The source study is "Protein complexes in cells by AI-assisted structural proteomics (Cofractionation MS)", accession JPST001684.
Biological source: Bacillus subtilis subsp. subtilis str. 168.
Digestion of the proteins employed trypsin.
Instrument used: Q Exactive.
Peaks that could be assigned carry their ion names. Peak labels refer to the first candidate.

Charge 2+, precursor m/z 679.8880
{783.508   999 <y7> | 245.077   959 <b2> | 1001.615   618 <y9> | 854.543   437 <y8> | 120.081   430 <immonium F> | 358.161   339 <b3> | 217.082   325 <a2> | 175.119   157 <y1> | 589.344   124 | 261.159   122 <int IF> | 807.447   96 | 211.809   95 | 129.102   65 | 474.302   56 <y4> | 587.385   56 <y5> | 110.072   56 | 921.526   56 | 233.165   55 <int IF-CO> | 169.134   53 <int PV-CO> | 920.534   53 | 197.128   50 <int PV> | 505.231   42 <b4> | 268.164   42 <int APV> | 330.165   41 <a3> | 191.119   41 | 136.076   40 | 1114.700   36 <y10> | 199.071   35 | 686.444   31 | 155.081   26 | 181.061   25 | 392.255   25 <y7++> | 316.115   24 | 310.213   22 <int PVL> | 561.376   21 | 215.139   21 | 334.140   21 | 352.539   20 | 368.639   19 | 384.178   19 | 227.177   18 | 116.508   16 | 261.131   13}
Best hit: DEIFAPVLSVIR (very strong, 99%)
Calculated mass: 1357.7606 Da
Precursor error: +0.7 ppm
Explained intensity: 84%
Bonds covered: 7 of 11
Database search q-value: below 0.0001
Species: Bacillus subtilis
Neutral mass: 1357.761 Da
Order not shown by the fragments: D1-E2, P6-V7, S9-I11